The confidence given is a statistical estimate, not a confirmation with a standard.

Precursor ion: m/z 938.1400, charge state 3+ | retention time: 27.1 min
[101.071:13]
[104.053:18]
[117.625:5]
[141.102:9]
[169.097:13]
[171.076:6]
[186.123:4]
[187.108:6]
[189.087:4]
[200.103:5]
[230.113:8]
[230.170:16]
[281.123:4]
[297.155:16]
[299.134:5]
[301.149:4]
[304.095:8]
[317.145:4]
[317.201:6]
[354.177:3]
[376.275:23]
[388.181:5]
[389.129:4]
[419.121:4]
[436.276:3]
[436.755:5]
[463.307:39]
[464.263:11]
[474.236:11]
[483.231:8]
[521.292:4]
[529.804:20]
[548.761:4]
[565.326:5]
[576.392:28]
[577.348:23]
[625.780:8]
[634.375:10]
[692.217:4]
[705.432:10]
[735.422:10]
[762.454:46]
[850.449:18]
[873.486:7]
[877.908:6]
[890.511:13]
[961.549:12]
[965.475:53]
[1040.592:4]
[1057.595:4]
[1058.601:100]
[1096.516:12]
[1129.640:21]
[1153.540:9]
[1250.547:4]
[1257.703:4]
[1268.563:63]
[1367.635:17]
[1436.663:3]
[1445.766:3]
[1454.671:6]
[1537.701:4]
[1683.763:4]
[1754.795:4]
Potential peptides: {"(tmt)-SFLGTDDMGDVSTQAPAQGELSK(tmt)": "99%"}
Chemical formula: C114[13C]8H196N28[15N]2O43S
Monoisotopic mass: 2811.4002 Da
Mass error: -0.7 ppm
Share of listed intensity explained: 92%
Bonds covered: 21 of 22
Observed mass: 2811.398 Da
Residues the ladder does not order: F2-L3
Peak assignments:
1058.60 y8
1268.56 b10
965.48 b7
762.45 y5
463.31 y2
576.39 y3
577.35 b3
376.28 y1
1129.64 y9
529.80 y8++
104.05 immonium M
850.45 b6
1367.64 b11
297.16 internal-QAP
230.17 whole tag
101.07 immonium Q
890.51 y6
169.10 internal-AP
1096.52 b8
961.55 y7
634.38 b4
705.43 y4
735.42 b5
141.10 internal-AP-CO
1153.54 b9
230.11 internal-TQ
304.10 internal-DMG
873.49 y6-NH3
187.11 internal-VS
317.20 b1
171.08 internal-ST-H2O
1454.67 b12
200.10 internal-QA
565.33 y9++
299.13 internal-STQ-H2O
388.18 internal-STQA
436.76 y6-H2O++
189.09 internal-ST
1250.55 b10-H2O
317.15 internal-STQ
1257.70 y10
1040.59 y8-H2O
1754.80 b15
521.29 y8-NH3++
419.12 internal-DDMG
1683.76 b14
301.15 internal-TQA
1537.70 b13-H2O
389.13 internal-GTDD
436.28 a2
354.18 internal-PAQG
1445.77 y12
1436.66 b12-H2O

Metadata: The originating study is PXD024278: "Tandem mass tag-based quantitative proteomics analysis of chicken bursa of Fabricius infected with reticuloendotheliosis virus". The analysed material came from Gallus gallus. Experimental condition: strain: specific-pathogen-free chicken; material: bursa of Fabricius; fraction: 8. The proteins were cleaved with trypsin. Recorded with HCD fragmentation (instrument: Q Exactive Plus).